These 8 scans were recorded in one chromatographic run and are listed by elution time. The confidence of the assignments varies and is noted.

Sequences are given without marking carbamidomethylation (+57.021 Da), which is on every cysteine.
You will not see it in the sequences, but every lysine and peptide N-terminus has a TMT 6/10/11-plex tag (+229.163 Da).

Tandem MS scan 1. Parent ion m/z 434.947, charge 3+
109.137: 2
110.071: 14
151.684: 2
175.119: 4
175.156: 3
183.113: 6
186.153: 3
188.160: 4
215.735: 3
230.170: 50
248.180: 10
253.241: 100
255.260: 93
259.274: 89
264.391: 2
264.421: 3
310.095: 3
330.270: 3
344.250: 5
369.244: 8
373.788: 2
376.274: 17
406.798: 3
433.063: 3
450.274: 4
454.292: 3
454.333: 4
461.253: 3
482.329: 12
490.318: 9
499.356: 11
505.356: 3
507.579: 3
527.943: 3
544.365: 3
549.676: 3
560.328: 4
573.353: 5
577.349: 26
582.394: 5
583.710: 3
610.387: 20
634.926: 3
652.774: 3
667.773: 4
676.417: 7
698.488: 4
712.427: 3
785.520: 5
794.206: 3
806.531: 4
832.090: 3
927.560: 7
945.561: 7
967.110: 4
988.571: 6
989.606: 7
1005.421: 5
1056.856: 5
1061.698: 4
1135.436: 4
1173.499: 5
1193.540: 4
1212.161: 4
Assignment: RLQVSNK
Reliability: 0.85
Bonds covered: 5 of 6
Marked peaks: whole tag at 230.170, y1+ at 376.274, y6-H2O++ at 450.274, b2-NH3+ at 482.329, y2+ at 490.318, b2+ at 499.356, y3-NH3+ at 560.328, y3+ at 577.349, b3-NH3+ at 610.387, y4+ at 676.417, b6+ at 927.560

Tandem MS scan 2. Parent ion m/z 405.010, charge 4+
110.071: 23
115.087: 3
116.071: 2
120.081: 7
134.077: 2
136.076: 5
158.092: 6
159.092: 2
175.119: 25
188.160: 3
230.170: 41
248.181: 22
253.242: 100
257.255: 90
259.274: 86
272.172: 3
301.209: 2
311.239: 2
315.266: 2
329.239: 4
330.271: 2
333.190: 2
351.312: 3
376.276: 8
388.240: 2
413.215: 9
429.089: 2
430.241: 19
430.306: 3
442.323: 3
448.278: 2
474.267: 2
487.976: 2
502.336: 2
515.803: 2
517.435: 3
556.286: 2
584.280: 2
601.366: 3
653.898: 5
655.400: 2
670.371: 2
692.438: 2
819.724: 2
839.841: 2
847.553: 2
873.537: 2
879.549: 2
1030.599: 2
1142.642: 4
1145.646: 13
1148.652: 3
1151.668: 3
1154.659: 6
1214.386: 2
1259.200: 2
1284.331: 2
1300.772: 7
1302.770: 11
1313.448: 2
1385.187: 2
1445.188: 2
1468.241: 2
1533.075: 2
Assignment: KGWKPGTR
Reliability: 0.80
Marked peaks: y1-NH3+ at 158.092, immonium W at 159.092, y1+ at 175.119, whole tag at 230.170, y3+ at 333.190, y4-NH3+ at 413.215, y4+ at 430.241, y7++ at 515.803, y7+ at 1030.599

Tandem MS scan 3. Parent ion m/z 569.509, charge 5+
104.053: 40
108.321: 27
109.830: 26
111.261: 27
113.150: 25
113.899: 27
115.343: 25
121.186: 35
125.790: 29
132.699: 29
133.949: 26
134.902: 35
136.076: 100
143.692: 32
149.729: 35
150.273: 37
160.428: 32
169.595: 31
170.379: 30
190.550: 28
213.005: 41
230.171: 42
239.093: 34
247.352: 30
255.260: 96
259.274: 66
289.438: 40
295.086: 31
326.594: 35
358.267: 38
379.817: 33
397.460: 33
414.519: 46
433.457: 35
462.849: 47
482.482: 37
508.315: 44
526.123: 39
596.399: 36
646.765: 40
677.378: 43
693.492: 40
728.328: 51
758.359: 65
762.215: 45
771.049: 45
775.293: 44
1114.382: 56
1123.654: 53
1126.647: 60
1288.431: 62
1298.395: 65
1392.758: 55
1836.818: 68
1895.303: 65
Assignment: not identified

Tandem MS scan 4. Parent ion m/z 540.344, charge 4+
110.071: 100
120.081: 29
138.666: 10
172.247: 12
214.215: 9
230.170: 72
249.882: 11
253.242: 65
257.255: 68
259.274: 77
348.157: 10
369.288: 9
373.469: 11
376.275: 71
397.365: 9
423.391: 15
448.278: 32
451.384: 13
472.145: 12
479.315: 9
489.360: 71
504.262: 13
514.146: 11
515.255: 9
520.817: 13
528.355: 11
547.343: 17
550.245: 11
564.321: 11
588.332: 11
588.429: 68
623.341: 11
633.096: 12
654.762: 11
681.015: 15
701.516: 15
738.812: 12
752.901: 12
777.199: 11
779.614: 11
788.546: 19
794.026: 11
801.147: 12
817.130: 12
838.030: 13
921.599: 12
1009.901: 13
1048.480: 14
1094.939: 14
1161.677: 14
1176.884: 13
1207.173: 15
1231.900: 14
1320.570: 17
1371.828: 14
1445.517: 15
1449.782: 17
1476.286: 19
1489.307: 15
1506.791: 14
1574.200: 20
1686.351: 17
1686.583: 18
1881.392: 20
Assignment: FAVLDKTHSIVIK
Reliability: 0.95
Bonds covered: 7 of 12
Marked peaks: immonium H at 110.071, immonium F at 120.081, whole tag at 230.170, y1+ at 376.275, b2+ at 448.278, y2+ at 489.360, b3+ at 547.343, y3+ at 588.429, y4+ at 701.516, y5+ at 788.546

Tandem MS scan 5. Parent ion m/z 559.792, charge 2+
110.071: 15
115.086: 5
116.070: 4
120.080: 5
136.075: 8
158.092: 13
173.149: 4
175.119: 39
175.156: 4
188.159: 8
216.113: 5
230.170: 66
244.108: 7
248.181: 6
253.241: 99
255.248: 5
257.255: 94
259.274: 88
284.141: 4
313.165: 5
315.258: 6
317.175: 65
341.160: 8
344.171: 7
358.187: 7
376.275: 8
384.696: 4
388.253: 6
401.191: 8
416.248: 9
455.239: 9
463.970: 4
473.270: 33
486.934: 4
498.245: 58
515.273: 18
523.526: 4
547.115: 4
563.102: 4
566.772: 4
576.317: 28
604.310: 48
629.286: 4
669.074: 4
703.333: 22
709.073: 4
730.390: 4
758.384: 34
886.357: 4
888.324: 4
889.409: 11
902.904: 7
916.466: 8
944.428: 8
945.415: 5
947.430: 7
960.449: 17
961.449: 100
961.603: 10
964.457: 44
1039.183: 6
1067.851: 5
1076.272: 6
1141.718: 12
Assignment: WGMPGWR
Reliability: 0.55
Marked peaks: y1-NH3+ at 158.092, y1+ at 175.119, whole tag at 230.170, PGW internal at 341.160, y2-NH3+ at 344.171, a1+ at 388.253, y3-NH3+ at 401.191, b1+ at 416.248, b2+ at 473.270, y4-NH3+ at 498.245, y4+ at 515.273, a3+ at 576.317, b3+ at 604.310, y5-NH3+ at 629.286, y6+ at 703.333, a5+ at 730.390, b5+ at 758.384

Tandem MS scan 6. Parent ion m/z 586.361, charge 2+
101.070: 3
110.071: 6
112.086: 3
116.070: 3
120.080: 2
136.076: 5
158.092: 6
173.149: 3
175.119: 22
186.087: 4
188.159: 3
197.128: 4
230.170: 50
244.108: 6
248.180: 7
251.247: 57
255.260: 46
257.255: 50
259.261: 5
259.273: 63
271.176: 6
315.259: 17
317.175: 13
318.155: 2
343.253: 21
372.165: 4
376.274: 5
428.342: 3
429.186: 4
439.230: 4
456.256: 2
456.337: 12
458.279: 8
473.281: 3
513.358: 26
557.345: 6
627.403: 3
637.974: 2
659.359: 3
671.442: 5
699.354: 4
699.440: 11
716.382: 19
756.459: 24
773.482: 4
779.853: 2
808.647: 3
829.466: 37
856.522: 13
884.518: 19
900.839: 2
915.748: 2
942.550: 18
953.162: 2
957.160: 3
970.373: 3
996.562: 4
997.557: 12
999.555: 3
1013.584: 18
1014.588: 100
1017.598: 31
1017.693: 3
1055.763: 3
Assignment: LLGAIWNR
Reliability: 0.30
Marked peaks: immonium R-NH3 at 112.086, y1-NH3+ at 158.092, y1+ at 175.119, whole tag at 230.170, a1+ at 315.259, b1+ at 343.253, a2+ at 428.342, b2+ at 456.337, b3+ at 513.358, y5+ at 659.359, y6-NH3+ at 699.354, y6+ at 716.382, y7+ at 829.466

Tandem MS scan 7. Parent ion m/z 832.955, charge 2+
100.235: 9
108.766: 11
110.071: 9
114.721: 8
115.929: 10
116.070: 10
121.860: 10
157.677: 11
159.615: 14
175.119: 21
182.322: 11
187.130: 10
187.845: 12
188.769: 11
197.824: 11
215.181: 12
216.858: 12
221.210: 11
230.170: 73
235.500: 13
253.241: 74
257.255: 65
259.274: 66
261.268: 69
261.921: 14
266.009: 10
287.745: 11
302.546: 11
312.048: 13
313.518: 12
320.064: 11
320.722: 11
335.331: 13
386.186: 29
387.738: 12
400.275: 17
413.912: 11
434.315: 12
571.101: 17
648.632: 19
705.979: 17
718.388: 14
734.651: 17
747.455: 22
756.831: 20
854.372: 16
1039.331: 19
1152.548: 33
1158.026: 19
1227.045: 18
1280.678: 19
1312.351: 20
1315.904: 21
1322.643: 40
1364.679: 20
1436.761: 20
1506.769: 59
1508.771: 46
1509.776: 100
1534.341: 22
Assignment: LGISFSPAPYPMR
Reliability: 0.75
Marked peaks: y1+ at 175.119, whole tag at 230.170, y3-NH3+ at 386.186, b2+ at 400.275, b5+ at 747.455, y10+ at 1152.548, y12+ at 1322.643

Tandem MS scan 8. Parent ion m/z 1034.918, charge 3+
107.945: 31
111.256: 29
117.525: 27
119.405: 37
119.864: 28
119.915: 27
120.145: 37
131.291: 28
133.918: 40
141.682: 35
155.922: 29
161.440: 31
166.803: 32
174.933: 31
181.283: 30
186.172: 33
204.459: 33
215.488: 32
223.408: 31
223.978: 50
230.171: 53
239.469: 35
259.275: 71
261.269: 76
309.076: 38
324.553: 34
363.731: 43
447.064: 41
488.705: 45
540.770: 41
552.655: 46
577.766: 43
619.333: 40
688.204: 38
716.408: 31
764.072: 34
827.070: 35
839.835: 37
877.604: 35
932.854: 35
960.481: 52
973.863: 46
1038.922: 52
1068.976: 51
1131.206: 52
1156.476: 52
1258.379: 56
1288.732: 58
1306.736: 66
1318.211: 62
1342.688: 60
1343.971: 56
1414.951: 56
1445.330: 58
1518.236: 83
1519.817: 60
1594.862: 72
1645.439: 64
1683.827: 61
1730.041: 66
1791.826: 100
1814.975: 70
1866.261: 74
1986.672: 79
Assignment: no peptide assigned

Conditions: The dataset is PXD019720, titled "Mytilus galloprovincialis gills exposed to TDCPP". The sample originates from Mytilus galloprovincialis. Experimental condition: run type: fraction series; material: gills; mixed conditions: control, solvent control (acetone) and TDCPP 10 µg/L at 7 and 28 days; extract: high pH reversed-phase peptide fraction; fraction: fraction 8. Digestion enzyme: trypsin. The instrument in this experiment was LTQ Orbitrap Elite.